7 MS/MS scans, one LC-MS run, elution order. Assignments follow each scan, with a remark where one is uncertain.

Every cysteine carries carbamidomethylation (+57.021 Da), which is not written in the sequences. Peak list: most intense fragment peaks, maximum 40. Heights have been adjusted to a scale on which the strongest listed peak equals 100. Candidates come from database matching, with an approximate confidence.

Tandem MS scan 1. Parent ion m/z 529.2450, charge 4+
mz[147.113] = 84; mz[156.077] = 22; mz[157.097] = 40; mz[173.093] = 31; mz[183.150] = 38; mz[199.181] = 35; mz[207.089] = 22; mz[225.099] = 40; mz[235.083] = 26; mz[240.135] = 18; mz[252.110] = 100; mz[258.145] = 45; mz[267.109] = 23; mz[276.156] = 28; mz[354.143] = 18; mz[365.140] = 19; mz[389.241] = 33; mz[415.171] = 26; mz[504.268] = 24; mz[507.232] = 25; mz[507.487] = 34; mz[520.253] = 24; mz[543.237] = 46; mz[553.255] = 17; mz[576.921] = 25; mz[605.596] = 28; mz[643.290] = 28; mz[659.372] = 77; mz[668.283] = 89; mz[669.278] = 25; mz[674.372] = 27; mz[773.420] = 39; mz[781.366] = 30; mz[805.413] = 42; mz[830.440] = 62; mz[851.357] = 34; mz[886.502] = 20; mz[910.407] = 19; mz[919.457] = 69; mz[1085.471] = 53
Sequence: SPISHETFQPHDECNSVK with an M+2 precursor (moderate)
Peak annotations:
mz[147.113] = 84 [y1]; mz[156.077] = 22 [n/a]; mz[157.097] = 40 [a2]; mz[173.093] = 31 [n/a]; mz[183.150] = 38 [n/a]; mz[199.181] = 35 [n/a]; mz[207.089] = 22 [n/a]; mz[225.099] = 40 [n/a]; mz[235.083] = 26 [n/a]; mz[240.135] = 18 [n/a]; mz[252.110] = 100 [n/a]; mz[258.145] = 45 [n/a]; mz[267.109] = 23 [n/a]; mz[276.156] = 28 [n/a]; mz[354.143] = 18 [internal SHE]; mz[365.140] = 19 [n/a]; mz[389.241] = 33 [n/a]; mz[415.171] = 26 [n/a]; mz[504.268] = 24 [n/a]; mz[507.232] = 25 [n/a]; mz[507.487] = 34 [n/a]; mz[520.253] = 24 [n/a]; mz[543.237] = 46 [y9^2]; mz[553.255] = 17 [n/a]; mz[576.921] = 25 [n/a]; mz[605.596] = 28 [y15^3]; mz[643.290] = 28 [y16^3]; mz[659.372] = 77 [n/a]; mz[668.283] = 89 [n/a]; mz[669.278] = 25 [n/a]; mz[674.372] = 27 [n/a]; mz[773.420] = 39 [n/a]; mz[781.366] = 30 [n/a]; mz[805.413] = 42 [n/a]; mz[830.440] = 62 [n/a]; mz[851.357] = 34 [y7]; mz[886.502] = 20 [n/a]; mz[910.407] = 19 [n/a]; mz[919.457] = 69 [n/a]; mz[1085.471] = 53 [y9]

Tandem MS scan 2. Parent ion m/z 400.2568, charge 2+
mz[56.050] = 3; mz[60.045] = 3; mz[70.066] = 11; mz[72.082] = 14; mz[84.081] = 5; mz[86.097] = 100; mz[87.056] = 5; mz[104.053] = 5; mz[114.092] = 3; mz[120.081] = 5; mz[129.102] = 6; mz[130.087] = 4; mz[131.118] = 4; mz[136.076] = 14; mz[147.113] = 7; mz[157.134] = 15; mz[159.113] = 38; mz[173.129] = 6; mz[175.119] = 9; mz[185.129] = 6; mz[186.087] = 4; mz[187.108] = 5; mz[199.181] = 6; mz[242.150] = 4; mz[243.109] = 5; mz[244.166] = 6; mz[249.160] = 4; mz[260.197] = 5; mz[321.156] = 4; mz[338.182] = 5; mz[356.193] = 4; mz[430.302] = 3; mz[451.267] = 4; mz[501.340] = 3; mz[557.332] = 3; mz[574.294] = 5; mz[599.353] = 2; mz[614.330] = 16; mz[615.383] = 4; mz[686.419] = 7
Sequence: LANAGLLK (strong)
Theoretical neutral mass: 798.4963 Da; Error: +3.4 ppm; Explained intensity: 51%
Peak annotations:
mz[56.050] = 3 [n/a]; mz[60.045] = 3 [n/a]; mz[70.066] = 11 [n/a]; mz[72.082] = 14 [n/a]; mz[84.081] = 5 [imm. K-NH3]; mz[86.097] = 100 [imm. L/I]; mz[87.056] = 5 [imm. N]; mz[104.053] = 5 [n/a]; mz[114.092] = 3 [n/a]; mz[120.081] = 5 [n/a]; mz[129.102] = 6 [y1-H2O]; mz[130.087] = 4 [y1-NH3]; mz[131.118] = 4 [n/a]; mz[136.076] = 14 [n/a]; mz[147.113] = 7 [y1]; mz[157.134] = 15 [a2]; mz[159.113] = 38 [n/a]; mz[173.129] = 6 [n/a]; mz[175.119] = 9 [n/a]; mz[185.129] = 6 [b2]; mz[186.087] = 4 [internal AN]; mz[187.108] = 5 [n/a]; mz[199.181] = 6 [n/a]; mz[242.150] = 4 [internal AGL]; mz[243.109] = 5 [internal NAG]; mz[244.166] = 6 [n/a]; mz[249.160] = 4 [n/a]; mz[260.197] = 5 [y2]; mz[321.156] = 4 [n/a]; mz[338.182] = 5 [n/a]; mz[356.193] = 4 [internal NAGL]; mz[430.302] = 3 [y4]; mz[451.267] = 4 [n/a]; mz[501.340] = 3 [y5]; mz[557.332] = 3 [n/a]; mz[574.294] = 5 [n/a]; mz[599.353] = 2 [n/a]; mz[614.330] = 16 [n/a]; mz[615.383] = 4 [y6]; mz[686.419] = 7 [y7]

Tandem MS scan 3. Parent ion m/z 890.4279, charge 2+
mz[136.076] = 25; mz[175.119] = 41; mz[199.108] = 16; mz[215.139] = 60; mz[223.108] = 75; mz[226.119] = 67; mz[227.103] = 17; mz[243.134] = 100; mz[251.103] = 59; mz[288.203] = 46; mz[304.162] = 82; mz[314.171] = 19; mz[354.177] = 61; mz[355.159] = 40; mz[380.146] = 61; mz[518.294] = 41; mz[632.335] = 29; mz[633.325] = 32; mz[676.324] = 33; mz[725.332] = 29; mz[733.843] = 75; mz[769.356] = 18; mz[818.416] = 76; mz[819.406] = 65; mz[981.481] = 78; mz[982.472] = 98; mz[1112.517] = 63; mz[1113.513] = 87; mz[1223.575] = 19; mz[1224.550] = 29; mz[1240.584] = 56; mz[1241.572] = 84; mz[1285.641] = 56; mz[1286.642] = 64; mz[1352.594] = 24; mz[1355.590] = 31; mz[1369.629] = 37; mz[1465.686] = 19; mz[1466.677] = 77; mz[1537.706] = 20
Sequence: LEAPQQMYWN[+0.9840]TELR (moderate) / LEAPQ[+0.9840]QMYWNTELR (very weak) / LEAPQQ[+0.9840]MYWNTELR (very weak)
The doubt is over which residue is modified.
Peak annotations for the leading candidate:
mz[136.076] = 25 [imm. Y]; mz[175.119] = 41 [y1]; mz[199.108] = 16 [n/a]; mz[215.139] = 60 [a2]; mz[223.108] = 75 [n/a]; mz[226.119] = 67 [internal PQ]; mz[227.103] = 17 [n/a]; mz[243.134] = 100 [b2]; mz[251.103] = 59 [n/a]; mz[288.203] = 46 [y2]; mz[304.162] = 82 [n/a]; mz[314.171] = 19 [b3]; mz[354.177] = 61 [internal PQQ]; mz[355.159] = 40 [n/a]; mz[380.146] = 61 [n/a]; mz[518.294] = 41 [y4]; mz[632.335] = 29 [n/a]; mz[633.325] = 32 [y5]; mz[676.324] = 33 [n/a]; mz[725.332] = 29 [y11-NH3^2]; mz[733.843] = 75 [y11^2]; mz[769.356] = 18 [y12^2]; mz[818.416] = 76 [n/a]; mz[819.406] = 65 [y6]; mz[981.481] = 78 [n/a]; mz[982.472] = 98 [y7]; mz[1112.517] = 63 [n/a]; mz[1113.513] = 87 [y8]; mz[1223.575] = 19 [y9-H2O]; mz[1224.550] = 29 [y9-NH3]; mz[1240.584] = 56 [n/a]; mz[1241.572] = 84 [y9]; mz[1285.641] = 56 [n/a]; mz[1286.642] = 64 [n/a]; mz[1352.594] = 24 [y10-NH3]; mz[1355.590] = 31 [n/a]; mz[1369.629] = 37 [y10]; mz[1465.686] = 19 [n/a]; mz[1466.677] = 77 [y11]; mz[1537.706] = 20 [y12]

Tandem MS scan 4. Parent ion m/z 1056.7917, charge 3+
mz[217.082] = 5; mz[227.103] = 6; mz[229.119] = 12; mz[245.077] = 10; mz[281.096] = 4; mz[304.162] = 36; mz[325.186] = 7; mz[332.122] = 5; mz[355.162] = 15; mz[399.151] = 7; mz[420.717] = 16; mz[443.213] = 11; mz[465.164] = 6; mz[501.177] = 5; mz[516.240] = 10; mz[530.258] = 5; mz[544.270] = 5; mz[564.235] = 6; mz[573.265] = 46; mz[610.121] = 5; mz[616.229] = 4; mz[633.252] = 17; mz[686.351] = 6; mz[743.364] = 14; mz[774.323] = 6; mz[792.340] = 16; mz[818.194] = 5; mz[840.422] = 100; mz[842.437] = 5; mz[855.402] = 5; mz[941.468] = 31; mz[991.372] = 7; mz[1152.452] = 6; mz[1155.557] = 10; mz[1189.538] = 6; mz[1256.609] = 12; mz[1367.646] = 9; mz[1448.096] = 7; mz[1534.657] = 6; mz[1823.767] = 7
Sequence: LDVDSFDPEQYDENDETVDTPGLGPDER with an M+1 precursor (strong)
Theoretical neutral mass: 3166.3375 Da; Explained intensity: 81%
Peak annotations:
mz[217.082] = 5 [internal DT]; mz[227.103] = 6 [internal PE]; mz[229.119] = 12 [b2]; mz[245.077] = 10 [internal DE]; mz[281.096] = 4 [n/a]; mz[304.162] = 36 [y2]; mz[325.186] = 7 [internal PGLG]; mz[332.122] = 5 [n/a]; mz[355.162] = 15 [internal PEQ]; mz[399.151] = 7 [internal GPDE]; mz[420.717] = 16 [y8^2]; mz[443.213] = 11 [b4]; mz[465.164] = 6 [internal DSFD]; mz[501.177] = 5 [n/a]; mz[516.240] = 10 [y4]; mz[530.258] = 5 [n/a]; mz[544.270] = 5 [n/a]; mz[564.235] = 6 [n/a]; mz[573.265] = 46 [y5]; mz[610.121] = 5 [n/a]; mz[616.229] = 4 [n/a]; mz[633.252] = 17 [internal PEQYD]; mz[686.351] = 6 [y6]; mz[743.364] = 14 [y7]; mz[774.323] = 6 [b7-H2O]; mz[792.340] = 16 [b7]; mz[818.194] = 5 [n/a]; mz[840.422] = 100 [y8]; mz[842.437] = 5 [n/a]; mz[855.402] = 5 [n/a]; mz[941.468] = 31 [y9]; mz[991.372] = 7 [n/a]; mz[1152.452] = 6 [n/a]; mz[1155.557] = 10 [y11]; mz[1189.538] = 6 [n/a]; mz[1256.609] = 12 [y12]; mz[1367.646] = 9 [y13-H2O]; mz[1448.096] = 7 [n/a]; mz[1534.657] = 6 [n/a]; mz[1823.767] = 7 [n/a]

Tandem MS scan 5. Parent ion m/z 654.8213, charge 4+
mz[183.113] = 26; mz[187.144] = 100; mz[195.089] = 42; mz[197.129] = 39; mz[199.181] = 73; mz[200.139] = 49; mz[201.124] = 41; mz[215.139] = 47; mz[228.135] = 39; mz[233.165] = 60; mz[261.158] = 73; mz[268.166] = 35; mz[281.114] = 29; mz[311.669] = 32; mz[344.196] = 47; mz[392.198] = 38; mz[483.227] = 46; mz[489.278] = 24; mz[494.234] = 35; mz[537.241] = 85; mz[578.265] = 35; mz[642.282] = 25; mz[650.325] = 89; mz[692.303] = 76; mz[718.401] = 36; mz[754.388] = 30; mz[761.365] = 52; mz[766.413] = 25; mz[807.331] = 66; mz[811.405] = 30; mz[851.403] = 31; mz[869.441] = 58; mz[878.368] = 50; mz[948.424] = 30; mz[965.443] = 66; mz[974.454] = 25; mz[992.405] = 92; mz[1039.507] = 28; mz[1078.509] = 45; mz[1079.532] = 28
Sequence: GHLDNISNNLFLTAINADNGEMNK with an M+1 precursor (very strong)
Theoretical neutral mass: 2614.2446 Da; Explained intensity: 68%
Peak annotations:
mz[183.113] = 26 [internal IS-H2O]; mz[187.144] = 100 [internal LT-CO]; mz[195.089] = 42 [b2]; mz[197.129] = 39 [internal LT-H2O]; mz[199.181] = 73 [n/a]; mz[200.139] = 49 [internal NI-CO]; mz[201.124] = 41 [internal IS]; mz[215.139] = 47 [internal LT]; mz[228.135] = 39 [internal NI]; mz[233.165] = 60 [n/a]; mz[261.158] = 73 [y2]; mz[268.166] = 35 [n/a]; mz[281.114] = 29 [n/a]; mz[311.669] = 32 [n/a]; mz[344.196] = 47 [n/a]; mz[392.198] = 38 [y3]; mz[483.227] = 46 [b9^2]; mz[489.278] = 24 [n/a]; mz[494.234] = 35 [n/a]; mz[537.241] = 85 [b5]; mz[578.265] = 35 [y5]; mz[642.282] = 25 [n/a]; mz[650.325] = 89 [b6]; mz[692.303] = 76 [y6]; mz[718.401] = 36 [n/a]; mz[754.388] = 30 [n/a]; mz[761.365] = 52 [n/a]; mz[766.413] = 25 [n/a]; mz[807.331] = 66 [y7]; mz[811.405] = 30 [n/a]; mz[851.403] = 31 [b8]; mz[869.441] = 58 [b16^2]; mz[878.368] = 50 [y8]; mz[948.424] = 30 [b9-NH3]; mz[965.443] = 66 [b9]; mz[974.454] = 25 [y18-H2O^2]; mz[992.405] = 92 [y9]; mz[1039.507] = 28 [b20-NH3^2]; mz[1078.509] = 45 [n/a]; mz[1079.532] = 28 [n/a]

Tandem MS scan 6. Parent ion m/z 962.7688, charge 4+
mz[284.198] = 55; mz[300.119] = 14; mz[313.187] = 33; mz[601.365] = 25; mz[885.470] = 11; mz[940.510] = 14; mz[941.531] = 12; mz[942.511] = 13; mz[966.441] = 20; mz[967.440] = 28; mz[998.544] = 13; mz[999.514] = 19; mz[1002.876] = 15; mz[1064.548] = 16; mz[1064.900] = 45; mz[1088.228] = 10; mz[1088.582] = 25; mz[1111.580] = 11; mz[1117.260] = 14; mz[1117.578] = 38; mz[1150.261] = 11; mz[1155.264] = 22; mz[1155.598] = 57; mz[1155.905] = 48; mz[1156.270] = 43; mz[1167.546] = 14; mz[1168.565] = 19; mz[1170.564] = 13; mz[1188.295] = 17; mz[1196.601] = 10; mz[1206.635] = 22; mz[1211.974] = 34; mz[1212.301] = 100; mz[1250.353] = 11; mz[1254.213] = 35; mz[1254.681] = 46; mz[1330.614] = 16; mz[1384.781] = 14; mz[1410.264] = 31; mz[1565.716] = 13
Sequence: VIAVNSAGEGEPSKPSDLVLIEEQPGRPIFDINNLK with an M+2 precursor (strong)
Theoretical neutral mass: 3845.0211 Da; Explained intensity: 46%
Peak annotations:
mz[284.198] = 55 [b3]; mz[300.119] = 14 [internal PSD]; mz[313.187] = 33 [internal PSK]; mz[601.365] = 25 [y5]; mz[885.470] = 11 [y15^2]; mz[940.510] = 14 [y25^3]; mz[941.531] = 12 [n/a]; mz[942.511] = 13 [n/a]; mz[966.441] = 20 [n/a]; mz[967.440] = 28 [n/a]; mz[998.544] = 13 [y17^2]; mz[999.514] = 19 [n/a]; mz[1002.876] = 15 [n/a]; mz[1064.548] = 16 [y29^3]; mz[1064.900] = 45 [n/a]; mz[1088.228] = 10 [y30^3]; mz[1088.582] = 25 [n/a]; mz[1111.580] = 11 [n/a]; mz[1117.260] = 14 [y31^3]; mz[1117.578] = 38 [n/a]; mz[1150.261] = 11 [n/a]; mz[1155.264] = 22 [y32^3]; mz[1155.598] = 57 [y32^3 isotope]; mz[1155.905] = 48 [n/a]; mz[1156.270] = 43 [n/a]; mz[1167.546] = 14 [n/a]; mz[1168.565] = 19 [n/a]; mz[1170.564] = 13 [n/a]; mz[1188.295] = 17 [y33^3]; mz[1196.601] = 10 [n/a]; mz[1206.635] = 22 [n/a]; mz[1211.974] = 34 [y34^3]; mz[1212.301] = 100 [y34^3 isotope]; mz[1250.353] = 11 [n/a]; mz[1254.213] = 35 [n/a]; mz[1254.681] = 46 [n/a]; mz[1330.614] = 16 [n/a]; mz[1384.781] = 14 [n/a]; mz[1410.264] = 31 [y25^2]; mz[1565.716] = 13 [n/a]

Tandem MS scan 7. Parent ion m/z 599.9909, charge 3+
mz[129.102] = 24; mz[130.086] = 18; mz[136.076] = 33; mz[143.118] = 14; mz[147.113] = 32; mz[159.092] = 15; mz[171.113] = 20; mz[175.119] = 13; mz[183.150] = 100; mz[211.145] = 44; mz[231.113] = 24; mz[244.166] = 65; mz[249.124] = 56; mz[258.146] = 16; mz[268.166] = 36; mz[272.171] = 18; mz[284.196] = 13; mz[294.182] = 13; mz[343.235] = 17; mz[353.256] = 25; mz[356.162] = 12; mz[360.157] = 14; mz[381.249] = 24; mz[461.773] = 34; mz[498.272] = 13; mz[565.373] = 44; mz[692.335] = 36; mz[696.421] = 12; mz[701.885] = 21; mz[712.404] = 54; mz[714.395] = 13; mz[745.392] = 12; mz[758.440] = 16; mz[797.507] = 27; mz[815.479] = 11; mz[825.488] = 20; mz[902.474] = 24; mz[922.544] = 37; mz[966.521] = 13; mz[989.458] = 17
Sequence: PLGIIAMLDEECIVPK (very strong)
Theoretical neutral mass: 1796.9416 Da; Error: +5.1 ppm; Explained intensity: 49%
Peak annotations:
mz[129.102] = 24 [y1-H2O]; mz[130.086] = 18 [y1-NH3]; mz[136.076] = 33 [n/a]; mz[143.118] = 14 [internal LG-CO]; mz[147.113] = 32 [y1]; mz[159.092] = 15 [n/a]; mz[171.113] = 20 [internal LG]; mz[175.119] = 13 [n/a]; mz[183.150] = 100 [a2]; mz[211.145] = 44 [b2]; mz[231.113] = 24 [n/a]; mz[244.166] = 65 [y2]; mz[249.124] = 56 [n/a]; mz[258.146] = 16 [n/a]; mz[268.166] = 36 [b3]; mz[272.171] = 18 [n/a]; mz[284.196] = 13 [internal LGI]; mz[294.182] = 13 [n/a]; mz[343.235] = 17 [y3]; mz[353.256] = 25 [a4]; mz[356.162] = 12 [n/a]; mz[360.157] = 14 [internal MLD]; mz[381.249] = 24 [b4]; mz[461.773] = 34 [n/a]; mz[498.272] = 13 [n/a]; mz[565.373] = 44 [b6]; mz[692.335] = 36 [n/a]; mz[696.421] = 12 [n/a]; mz[701.885] = 21 [n/a]; mz[712.404] = 54 [n/a]; mz[714.395] = 13 [n/a]; mz[745.392] = 12 [y6]; mz[758.440] = 16 [n/a]; mz[797.507] = 27 [n/a]; mz[815.479] = 11 [n/a]; mz[825.488] = 20 [n/a]; mz[902.474] = 24 [n/a]; mz[922.544] = 37 [n/a]; mz[966.521] = 13 [n/a]; mz[989.458] = 17 [y8]

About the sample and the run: The runs appear to be proteomic (1 µg total) injections of what may be sand samples, possibly extracted with acetic acid. They fall into two groups (e1 and e2) with three runs each. Apparently 1 µg total protein injected on a Q Exactive with a 12 cm column at room temperature; acetic acid may have been used in extraction. Proteins were subjected to digestion with trypsin. Method used for fragmentation: HCD.